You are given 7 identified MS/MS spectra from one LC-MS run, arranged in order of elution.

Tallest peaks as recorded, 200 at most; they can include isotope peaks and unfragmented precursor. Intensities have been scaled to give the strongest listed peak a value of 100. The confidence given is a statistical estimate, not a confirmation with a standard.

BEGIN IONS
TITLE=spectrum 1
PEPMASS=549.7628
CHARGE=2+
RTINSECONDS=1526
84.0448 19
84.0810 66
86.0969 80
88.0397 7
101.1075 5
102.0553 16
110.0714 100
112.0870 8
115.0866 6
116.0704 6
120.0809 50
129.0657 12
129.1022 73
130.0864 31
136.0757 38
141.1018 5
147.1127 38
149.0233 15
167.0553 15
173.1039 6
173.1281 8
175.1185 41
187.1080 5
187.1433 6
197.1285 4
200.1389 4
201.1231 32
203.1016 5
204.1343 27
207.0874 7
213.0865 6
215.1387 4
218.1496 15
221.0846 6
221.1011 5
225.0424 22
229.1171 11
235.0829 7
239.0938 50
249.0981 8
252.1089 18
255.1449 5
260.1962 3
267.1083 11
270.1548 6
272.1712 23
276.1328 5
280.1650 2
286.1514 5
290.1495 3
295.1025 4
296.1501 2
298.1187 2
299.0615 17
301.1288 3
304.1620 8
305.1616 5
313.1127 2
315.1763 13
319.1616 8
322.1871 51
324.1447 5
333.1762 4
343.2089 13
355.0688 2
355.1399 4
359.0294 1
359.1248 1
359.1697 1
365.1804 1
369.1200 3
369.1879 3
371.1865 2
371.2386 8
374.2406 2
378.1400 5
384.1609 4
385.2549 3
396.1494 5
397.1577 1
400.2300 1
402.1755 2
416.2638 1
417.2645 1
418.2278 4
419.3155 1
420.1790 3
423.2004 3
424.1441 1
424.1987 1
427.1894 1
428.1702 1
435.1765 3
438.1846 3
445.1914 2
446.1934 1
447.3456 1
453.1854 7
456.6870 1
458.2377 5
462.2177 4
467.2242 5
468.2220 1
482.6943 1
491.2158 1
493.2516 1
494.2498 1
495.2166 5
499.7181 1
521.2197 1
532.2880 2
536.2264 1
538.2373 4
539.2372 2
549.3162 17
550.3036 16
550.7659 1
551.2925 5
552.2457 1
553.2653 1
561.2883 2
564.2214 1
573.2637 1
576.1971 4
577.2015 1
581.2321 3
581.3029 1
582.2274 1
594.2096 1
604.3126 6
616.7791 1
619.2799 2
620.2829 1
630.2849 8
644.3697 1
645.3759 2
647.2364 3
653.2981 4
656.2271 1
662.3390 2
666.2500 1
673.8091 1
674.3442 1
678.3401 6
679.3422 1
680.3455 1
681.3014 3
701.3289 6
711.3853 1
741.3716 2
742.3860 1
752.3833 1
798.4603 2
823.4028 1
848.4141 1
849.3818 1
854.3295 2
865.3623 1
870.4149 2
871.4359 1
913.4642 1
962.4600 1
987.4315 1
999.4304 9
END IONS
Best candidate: VEEHWVDGK (0.99)
Fragment annotation: 84.0448 (Imm-E-H2O), 84.0810 (Imm-K-NH3), 88.0397 (Imm-D), 101.1075 (Imm-K), 102.0553 (Imm-E), 110.0714 (Imm-H), 129.1022 (y1-H2O), 130.0864 (y1-NH3), 147.1127 (y1), 187.1080 (y2-NH3), 201.1231 (a2), 204.1343 (y2), 229.1171 (b2), 319.1616 (y3), 371.1865 (y6(2+)), 378.1400 (int EEH-H2O), 396.1494 (int EEH), 418.2278 (y4), 427.1894 (y7-NH3(2+)), 435.1765 (int EHW-H2O), 453.1854 (int EHW), 467.2242 (a4), 491.2158 (y8-H2O(2+)), 495.2166 (b4), 538.2373 (int HWVD), 582.2274 (int EEHW), 604.3126 (y5), 681.3014 (b5), 741.3716 (y6), 870.4149 (y7)
Probable co-eluting peptide: HNWTVEDAK (2+, m/z 550.26): 218.1496 (y2), 252.1089 (b2), 333.1762 (y3), 462.2177 (y4), 539.2372 (b4), 561.2883 (y5), 662.3390 (y6), 848.4141 (y7), 962.4600 (y8)

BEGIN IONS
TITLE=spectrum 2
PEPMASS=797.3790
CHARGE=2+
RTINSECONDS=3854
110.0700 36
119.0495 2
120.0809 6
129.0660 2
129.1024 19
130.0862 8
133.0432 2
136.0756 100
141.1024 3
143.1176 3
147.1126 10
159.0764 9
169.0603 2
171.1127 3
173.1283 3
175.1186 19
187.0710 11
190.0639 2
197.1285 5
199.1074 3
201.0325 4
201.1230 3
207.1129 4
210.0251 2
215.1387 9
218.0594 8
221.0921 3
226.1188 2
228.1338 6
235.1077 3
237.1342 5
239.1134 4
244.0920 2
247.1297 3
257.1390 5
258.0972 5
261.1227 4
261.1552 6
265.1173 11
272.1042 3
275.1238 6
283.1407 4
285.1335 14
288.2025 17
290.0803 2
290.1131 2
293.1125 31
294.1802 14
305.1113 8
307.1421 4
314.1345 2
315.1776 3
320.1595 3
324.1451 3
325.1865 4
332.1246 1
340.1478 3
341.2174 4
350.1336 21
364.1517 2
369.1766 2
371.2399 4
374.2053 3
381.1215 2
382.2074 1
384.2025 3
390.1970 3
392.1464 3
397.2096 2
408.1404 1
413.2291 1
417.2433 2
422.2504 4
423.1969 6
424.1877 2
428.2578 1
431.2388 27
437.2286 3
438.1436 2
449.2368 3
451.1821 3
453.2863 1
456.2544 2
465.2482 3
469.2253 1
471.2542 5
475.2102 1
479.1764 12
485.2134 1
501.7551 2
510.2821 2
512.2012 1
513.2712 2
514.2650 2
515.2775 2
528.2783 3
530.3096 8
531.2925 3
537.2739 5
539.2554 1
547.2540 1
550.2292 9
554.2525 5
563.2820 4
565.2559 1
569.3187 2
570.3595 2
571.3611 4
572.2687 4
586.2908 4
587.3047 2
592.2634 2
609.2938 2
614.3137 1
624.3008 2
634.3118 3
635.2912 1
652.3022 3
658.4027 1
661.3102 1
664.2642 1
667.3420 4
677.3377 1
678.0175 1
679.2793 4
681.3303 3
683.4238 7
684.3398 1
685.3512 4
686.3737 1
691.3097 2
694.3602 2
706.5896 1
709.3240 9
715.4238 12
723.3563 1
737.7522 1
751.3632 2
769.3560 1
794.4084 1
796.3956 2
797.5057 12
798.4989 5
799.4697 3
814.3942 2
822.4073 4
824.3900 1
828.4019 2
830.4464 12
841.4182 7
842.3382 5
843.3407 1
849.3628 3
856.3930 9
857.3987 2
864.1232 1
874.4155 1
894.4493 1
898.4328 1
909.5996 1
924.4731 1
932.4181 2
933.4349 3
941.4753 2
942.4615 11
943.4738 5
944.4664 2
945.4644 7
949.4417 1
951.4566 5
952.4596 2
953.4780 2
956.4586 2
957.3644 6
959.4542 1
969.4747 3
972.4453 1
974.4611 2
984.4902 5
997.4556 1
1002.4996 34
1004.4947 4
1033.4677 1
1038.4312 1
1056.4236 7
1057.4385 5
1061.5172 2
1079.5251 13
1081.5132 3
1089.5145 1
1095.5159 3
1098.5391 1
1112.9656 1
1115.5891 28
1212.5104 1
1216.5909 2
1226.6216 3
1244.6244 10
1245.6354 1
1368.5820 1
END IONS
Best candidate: DAYELGDDGKVHFK (0.99)
Fragment annotation: 110.0700 (Imm-H), 120.0809 (Imm-F), 129.1024 (y1-H2O), 130.0862 (y1-NH3), 136.0756 (Imm-Y), 143.1176 (int LG-CO), 147.1126 (y1), 159.0764 (a2), 169.0603 (b2-H2O), 171.1127 (int LG), 187.0710 (b2), 207.1129 (int AY-CO), 235.1077 (int AY), 237.1342 (int VH), 257.1390 (int HF-CO), 265.1173 (int YE-CO), 285.1335 (int HF), 293.1125 (int YE), 294.1802 (y2), 332.1246 (b3-H2O), 350.1336 (b3), 364.1517 (int AYE), 384.2025 (int VHF), 413.2291 (y3-H2O), 422.2504 (int GKVH), 431.2388 (y3), 451.1821 (a4), 479.1764 (b4), 501.7551 (y9(2+)), 530.3096 (y4), 592.2634 (b5), 658.4027 (y5), 715.4238 (y6), 830.4464 (y7), 984.4902 (y9-H2O), 1002.4996 (y9), 1115.5891 (y10), 1226.6216 (y11-H2O), 1244.6244 (y11), 1245.6354 (y11 isotope)
Probable co-eluting peptide: GC[+57.0215]YGVVDYEC[+57.0215]EGGK (2+, m/z 796.82): 218.0594 (b2), 261.1552 (y3), 381.1215 (b3), 390.1970 (y4), 438.1436 (b4), 550.2292 (y5), 842.3382 (y7), 957.3644 (y8), 1056.4236 (y9), 1212.5104 (y11)

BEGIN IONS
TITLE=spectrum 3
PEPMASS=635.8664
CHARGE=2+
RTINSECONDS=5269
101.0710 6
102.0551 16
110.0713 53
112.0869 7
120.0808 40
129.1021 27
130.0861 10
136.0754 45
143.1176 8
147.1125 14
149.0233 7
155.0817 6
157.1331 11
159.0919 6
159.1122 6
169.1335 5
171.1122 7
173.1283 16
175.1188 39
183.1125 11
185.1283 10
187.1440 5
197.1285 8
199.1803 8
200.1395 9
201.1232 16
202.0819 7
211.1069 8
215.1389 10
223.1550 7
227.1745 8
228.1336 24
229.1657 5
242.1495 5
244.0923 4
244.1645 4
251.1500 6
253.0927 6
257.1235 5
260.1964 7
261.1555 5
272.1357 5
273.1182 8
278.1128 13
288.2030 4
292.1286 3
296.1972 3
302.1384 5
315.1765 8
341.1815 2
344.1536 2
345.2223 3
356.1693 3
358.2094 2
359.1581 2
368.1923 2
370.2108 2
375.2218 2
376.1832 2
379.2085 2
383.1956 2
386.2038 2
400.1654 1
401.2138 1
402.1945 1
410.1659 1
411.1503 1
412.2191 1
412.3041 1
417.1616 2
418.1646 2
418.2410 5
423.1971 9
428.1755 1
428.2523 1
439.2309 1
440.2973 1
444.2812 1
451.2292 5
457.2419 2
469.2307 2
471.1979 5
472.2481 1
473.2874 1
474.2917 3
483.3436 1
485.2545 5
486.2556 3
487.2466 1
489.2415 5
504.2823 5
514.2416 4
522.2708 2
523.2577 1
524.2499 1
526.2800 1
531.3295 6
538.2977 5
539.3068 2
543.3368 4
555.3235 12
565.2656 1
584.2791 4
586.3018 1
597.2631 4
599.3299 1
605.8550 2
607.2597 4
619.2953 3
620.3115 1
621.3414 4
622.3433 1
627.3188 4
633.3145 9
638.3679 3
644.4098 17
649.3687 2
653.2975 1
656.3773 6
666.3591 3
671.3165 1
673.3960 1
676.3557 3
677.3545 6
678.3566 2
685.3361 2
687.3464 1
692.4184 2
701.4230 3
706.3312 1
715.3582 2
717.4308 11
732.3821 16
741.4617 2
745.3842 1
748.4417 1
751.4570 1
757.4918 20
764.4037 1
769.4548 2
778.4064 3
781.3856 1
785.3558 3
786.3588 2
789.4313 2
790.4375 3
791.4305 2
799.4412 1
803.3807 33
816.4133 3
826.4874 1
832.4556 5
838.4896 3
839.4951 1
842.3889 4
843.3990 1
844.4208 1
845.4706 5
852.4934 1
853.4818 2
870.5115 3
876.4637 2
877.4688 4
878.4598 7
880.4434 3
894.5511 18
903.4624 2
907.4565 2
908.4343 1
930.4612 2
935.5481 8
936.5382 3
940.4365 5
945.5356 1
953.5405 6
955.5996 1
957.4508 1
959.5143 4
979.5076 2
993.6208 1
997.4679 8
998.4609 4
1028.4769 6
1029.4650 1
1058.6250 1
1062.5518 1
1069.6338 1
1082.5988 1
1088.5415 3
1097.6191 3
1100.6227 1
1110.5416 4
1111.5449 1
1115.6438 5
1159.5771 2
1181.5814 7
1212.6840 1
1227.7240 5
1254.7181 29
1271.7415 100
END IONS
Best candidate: YNVHLLIVGSR (0.99)
Fragment annotation: 110.0713 (Imm-H), 112.0869 (Imm-R-NH3), 136.0754 (Imm-Y), 175.1188 (y1), 278.1128 (b2), 401.2138 (y4-NH3), 418.2410 (y4), 514.2416 (b4), 531.3295 (y5), 599.3299 (a5), 627.3188 (b5), 644.4098 (y6), 757.4918 (y7), 894.5511 (y8), 993.6208 (y9)

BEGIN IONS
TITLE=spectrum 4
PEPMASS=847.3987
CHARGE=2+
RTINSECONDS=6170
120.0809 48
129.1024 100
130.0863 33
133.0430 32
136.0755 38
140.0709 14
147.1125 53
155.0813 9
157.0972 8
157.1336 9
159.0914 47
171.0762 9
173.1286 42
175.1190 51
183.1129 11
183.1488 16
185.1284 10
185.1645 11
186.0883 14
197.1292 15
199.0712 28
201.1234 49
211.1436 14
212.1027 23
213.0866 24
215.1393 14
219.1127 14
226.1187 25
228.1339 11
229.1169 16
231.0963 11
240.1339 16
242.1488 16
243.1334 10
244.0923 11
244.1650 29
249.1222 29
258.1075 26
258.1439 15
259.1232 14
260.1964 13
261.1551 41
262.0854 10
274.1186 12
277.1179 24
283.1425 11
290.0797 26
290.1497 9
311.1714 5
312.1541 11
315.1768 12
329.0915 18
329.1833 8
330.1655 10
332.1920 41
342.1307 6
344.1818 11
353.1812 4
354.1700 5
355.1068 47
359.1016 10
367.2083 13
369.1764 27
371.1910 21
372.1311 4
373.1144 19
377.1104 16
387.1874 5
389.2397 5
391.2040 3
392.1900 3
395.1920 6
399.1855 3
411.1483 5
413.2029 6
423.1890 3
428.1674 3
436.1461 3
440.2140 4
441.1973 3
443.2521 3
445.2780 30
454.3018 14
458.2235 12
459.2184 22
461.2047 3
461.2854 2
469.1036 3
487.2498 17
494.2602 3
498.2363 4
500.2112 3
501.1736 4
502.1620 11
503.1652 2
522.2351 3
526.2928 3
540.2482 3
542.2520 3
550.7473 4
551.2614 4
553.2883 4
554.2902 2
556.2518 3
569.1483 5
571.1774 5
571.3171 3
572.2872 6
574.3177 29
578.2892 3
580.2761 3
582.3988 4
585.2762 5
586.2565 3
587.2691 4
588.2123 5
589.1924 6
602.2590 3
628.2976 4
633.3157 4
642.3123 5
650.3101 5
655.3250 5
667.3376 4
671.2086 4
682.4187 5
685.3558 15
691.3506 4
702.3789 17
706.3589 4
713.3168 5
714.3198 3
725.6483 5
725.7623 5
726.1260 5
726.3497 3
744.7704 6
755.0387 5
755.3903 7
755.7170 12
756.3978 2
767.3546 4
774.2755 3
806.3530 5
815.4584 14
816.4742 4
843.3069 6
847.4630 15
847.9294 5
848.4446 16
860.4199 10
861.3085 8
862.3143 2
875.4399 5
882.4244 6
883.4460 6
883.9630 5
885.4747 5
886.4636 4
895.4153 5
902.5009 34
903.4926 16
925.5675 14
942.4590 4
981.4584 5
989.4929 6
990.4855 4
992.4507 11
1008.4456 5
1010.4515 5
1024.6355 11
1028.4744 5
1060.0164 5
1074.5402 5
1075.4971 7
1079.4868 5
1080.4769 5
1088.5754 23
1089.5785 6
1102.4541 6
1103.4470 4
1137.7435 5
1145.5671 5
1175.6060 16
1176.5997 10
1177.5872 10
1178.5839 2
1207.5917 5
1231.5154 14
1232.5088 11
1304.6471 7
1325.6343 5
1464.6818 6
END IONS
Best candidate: QTC[+57.0215]ESWSLQELANK (0.99)
Fragment annotation: 129.1024 (y1-H2O), 130.0863 (y1-NH3), 133.0430 (Imm-C(cam)), 147.1125 (y1), 159.0914 (Imm-W), 212.1027 (b2-H2O), 213.0866 (b2-NH3), 261.1551 (y2), 311.1714 (int SLQ-H2O), 329.1833 (int SLQ), 332.1920 (y3), 353.1812 (int LQE-H2O), 359.1016 (int C[+57.0215]ES-H2O), 371.1910 (int LQE), 372.1311 (b3-H2O), 373.1144 (b3-NH3), 377.1104 (int C[+57.0215]ES), 445.2780 (y4), 458.2235 (int SLQE), 501.1736 (b4-H2O), 502.1620 (b4-NH3), 503.1652 (b4-NH3 isotope), 574.3177 (y5), 588.2123 (b5-H2O), 589.1924 (b5-NH3), 685.3558 (y6-NH3), 702.3789 (y6), 815.4584 (y7), 861.3085 (b7-H2O), 862.3143 (b7-H2O isotope), 885.4747 (y8-NH3), 902.5009 (y8), 1088.5754 (y9), 1089.5785 (y9 isotope), 1102.4541 (b9-H2O), 1175.6060 (y10), 1176.5997 (y10 isotope), 1231.5154 (b10-H2O), 1232.5088 (b10-H2O isotope), 1304.6471 (y11), 1464.6818 (y12)

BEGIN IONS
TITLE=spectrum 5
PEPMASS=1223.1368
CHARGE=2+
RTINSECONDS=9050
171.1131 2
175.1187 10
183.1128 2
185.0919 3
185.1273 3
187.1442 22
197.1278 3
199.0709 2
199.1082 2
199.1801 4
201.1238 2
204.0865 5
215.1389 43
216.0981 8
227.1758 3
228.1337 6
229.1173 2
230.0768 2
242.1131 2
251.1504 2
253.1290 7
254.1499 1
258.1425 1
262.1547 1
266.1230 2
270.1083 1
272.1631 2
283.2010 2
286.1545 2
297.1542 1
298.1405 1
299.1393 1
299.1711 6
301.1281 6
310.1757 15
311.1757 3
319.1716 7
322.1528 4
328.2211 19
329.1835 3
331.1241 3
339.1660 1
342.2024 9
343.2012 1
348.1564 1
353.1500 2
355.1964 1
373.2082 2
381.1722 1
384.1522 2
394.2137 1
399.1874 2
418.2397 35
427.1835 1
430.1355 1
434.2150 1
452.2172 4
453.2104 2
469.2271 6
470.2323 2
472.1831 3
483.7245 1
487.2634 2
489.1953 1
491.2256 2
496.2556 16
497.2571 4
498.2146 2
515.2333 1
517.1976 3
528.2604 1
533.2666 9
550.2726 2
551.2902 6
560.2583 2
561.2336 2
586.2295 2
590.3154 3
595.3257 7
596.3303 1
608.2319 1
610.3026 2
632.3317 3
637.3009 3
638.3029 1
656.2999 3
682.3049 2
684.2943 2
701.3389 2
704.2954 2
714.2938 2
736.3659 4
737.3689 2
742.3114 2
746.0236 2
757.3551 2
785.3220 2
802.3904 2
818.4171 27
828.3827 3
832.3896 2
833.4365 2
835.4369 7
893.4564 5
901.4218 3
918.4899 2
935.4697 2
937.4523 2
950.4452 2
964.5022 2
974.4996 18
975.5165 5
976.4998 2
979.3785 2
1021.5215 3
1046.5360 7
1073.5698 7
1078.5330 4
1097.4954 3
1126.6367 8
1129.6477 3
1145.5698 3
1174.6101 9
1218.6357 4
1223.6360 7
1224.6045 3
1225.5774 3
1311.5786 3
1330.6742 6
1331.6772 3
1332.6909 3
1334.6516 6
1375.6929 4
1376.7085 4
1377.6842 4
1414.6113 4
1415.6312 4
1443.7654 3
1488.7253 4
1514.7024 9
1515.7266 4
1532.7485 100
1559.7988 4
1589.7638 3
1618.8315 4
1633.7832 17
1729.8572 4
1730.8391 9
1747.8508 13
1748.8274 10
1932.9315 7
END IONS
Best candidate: TLILDC[+57.0215]TANLGNLHQSVVWYK (0.90)
Fragment annotation: 187.1442 (a2), 197.1278 (b2-H2O), 215.1389 (b2), 299.1711 (int ANL), 310.1757 (y2), 311.1757 (y2 isotope), 328.2211 (b3), 342.2024 (int ILD), 496.2556 (y3), 497.2571 (y3 isotope), 595.3257 (y4), 596.3303 (y4 isotope), 975.5165 (b18(2+)), 1046.5360 (y8), 1330.6742 (y11), 1331.6772 (y11 isotope), 1332.6909 (y11 2nd isotope), 1443.7654 (y12)

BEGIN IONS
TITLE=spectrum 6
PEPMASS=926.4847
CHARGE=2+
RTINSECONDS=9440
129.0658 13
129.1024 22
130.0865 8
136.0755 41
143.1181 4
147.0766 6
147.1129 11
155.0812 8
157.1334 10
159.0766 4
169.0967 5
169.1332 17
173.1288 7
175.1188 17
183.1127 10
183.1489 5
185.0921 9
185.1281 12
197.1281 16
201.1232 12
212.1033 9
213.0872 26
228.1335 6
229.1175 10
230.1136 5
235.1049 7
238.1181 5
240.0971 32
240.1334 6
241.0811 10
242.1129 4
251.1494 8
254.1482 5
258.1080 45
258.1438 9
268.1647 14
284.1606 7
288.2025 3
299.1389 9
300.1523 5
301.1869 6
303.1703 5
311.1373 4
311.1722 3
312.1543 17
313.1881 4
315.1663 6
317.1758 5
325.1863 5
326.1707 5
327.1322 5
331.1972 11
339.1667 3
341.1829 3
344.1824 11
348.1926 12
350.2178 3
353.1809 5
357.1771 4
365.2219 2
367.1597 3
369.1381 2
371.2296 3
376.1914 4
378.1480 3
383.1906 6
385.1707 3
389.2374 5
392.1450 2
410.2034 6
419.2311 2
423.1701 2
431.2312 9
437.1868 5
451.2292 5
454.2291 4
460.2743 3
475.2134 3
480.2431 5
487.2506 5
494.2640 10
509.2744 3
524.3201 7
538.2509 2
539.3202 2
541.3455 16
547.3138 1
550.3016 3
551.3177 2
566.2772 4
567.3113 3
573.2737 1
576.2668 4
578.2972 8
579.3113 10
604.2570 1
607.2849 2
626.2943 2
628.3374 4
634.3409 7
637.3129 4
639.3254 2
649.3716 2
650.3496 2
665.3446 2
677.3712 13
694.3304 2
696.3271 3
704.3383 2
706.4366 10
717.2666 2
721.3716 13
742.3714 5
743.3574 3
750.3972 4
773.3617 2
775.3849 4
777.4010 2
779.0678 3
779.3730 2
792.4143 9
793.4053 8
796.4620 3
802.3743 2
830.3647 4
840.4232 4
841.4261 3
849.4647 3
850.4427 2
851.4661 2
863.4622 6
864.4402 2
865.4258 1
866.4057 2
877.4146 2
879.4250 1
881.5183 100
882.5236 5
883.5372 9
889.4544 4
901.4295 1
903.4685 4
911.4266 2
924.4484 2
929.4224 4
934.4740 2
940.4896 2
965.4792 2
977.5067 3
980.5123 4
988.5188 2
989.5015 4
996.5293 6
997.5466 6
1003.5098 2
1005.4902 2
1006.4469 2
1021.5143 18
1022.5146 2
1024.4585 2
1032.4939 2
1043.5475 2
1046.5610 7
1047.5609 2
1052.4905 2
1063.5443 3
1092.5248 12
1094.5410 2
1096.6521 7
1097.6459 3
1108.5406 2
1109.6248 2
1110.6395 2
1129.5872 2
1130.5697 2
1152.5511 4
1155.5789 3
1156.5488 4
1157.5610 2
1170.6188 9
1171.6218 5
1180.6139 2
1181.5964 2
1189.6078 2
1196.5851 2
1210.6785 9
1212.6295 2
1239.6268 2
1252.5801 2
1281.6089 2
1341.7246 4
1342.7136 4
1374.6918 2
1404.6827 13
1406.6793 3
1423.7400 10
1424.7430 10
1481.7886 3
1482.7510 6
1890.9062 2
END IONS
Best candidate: AIYYMTLDPSGVPVGLR (0.99)
Fragment annotation: 136.0755 (Imm-Y), 157.1334 (a2), 175.1188 (y1), 185.1281 (b2), 242.1129 (int PSG), 254.1482 (int GVP), 288.2025 (y2), 326.1707 (int LDP), 341.1829 (int PSGV), 348.1926 (b3), 524.3201 (y5-NH3), 541.3455 (y5), 881.5183 (y9), 882.5236 (y9 isotope), 1109.6248 (y11), 1210.6785 (y12), 1341.7246 (y13)
Probable co-eluting peptide: EKLC[+57.0215]YVALDFEQEMGTAASSSALEK (3+, m/z 926.44): 147.1129 (y1), 258.1438 (b2), 371.2296 (b3), 389.2374 (y3), 460.2743 (y4), 634.3409 (y6), 721.3716 (y7), 792.4143 (y8), 977.5067 (b8), 1021.5143 (y11), 1152.5511 (y12)

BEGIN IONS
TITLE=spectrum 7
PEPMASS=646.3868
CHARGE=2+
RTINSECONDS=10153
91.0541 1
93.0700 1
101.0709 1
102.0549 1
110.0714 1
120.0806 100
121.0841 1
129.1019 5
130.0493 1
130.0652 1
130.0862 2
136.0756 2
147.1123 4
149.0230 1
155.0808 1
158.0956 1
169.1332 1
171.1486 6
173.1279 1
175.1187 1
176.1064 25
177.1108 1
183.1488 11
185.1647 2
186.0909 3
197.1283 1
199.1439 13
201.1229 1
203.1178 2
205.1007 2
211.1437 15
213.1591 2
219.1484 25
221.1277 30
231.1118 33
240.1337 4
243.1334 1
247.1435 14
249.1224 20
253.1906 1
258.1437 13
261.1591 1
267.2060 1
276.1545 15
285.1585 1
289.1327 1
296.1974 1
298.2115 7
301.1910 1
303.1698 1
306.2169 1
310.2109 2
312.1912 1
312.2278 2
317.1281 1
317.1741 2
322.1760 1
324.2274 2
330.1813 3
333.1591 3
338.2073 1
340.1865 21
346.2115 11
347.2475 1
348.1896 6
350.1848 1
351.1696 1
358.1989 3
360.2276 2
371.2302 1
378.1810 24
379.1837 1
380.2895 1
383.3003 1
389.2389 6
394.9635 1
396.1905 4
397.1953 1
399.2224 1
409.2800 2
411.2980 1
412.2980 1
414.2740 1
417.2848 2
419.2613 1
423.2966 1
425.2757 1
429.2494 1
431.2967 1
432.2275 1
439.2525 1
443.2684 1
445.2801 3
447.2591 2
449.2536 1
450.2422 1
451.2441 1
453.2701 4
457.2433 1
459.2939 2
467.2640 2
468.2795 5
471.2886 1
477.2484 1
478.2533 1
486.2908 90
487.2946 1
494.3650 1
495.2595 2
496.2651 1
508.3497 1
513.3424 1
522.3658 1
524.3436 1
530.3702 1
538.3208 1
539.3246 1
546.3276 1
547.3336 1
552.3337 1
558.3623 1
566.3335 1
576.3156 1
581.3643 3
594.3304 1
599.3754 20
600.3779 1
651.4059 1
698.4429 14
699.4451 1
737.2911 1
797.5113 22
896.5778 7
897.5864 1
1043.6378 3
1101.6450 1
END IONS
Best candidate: FTFVVVLPLEK (0.99)
Fragment annotation: 102.0549 (Imm-E), 120.0806 (Imm-F), 121.0841 (Imm-F isotope), 129.1019 (y1-H2O), 130.0862 (y1-NH3), 147.1123 (y1), 171.1486 (int VV-CO), 183.1488 (int LP-CO), 185.1647 (int VL-CO), 199.1439 (int VV), 211.1437 (int LP), 213.1591 (int VL), 219.1484 (int FV-CO), 221.1277 (a2), 231.1118 (b2-H2O), 243.1334 (int LE), 247.1435 (int FV), 249.1224 (b2), 258.1437 (y2-H2O), 276.1545 (y2), 298.2115 (int VVV), 310.2109 (int VLP), 312.2278 (int VVL), 322.1760 (int PLE-H2O), 324.2274 (int LPL), 330.1813 (int TFV-H2O), 340.1865 (int PLE), 346.2115 (int FVV), 348.1896 (int TFV), 371.2302 (y3-H2O), 378.1810 (b3-H2O), 379.1837 (b3-H2O isotope), 389.2389 (y3), 396.1905 (b3), 397.1953 (b3 isotope), 409.2800 (int VVLP), 411.2980 (int VVVL), 412.2980 (int VVVL isotope), 423.2966 (int VLPL), 445.2801 (int FVVV), 447.2591 (int TFVV), 453.2701 (int LPLE), 467.2640 (a4), 468.2795 (y4-H2O), 477.2484 (b4-H2O), 478.2533 (b4-H2O isotope), 486.2908 (y4), 487.2946 (y4 isotope), 495.2595 (b4), 496.2651 (b4 isotope), 566.3335 (a5), 576.3156 (b5-H2O), 581.3643 (y5-H2O), 594.3304 (b5), 599.3754 (y5), 600.3779 (y5 isotope), 698.4429 (y6), 699.4451 (y6 isotope), 797.5113 (y7), 896.5778 (y8), 897.5864 (y8 isotope), 1043.6378 (y9)

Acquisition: The sample originates from Schistosoma mansoni. The study maps the proteins of the esophagus and gut of adult Schistosoma mansoni to find vaccine candidates targeted by protective immunity. Dissected esophageal fragments and male heads were compared by shotgun proteomics with the posterior third of the male body, used as a reference proteome for relative quantification. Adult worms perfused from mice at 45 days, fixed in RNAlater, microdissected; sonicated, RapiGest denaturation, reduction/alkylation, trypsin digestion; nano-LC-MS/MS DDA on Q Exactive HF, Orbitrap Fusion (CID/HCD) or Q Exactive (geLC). Experimental condition: material: male posterior third (back end); time: adult, 45 days after mouse infection; sex: male. Enzyme: trypsin.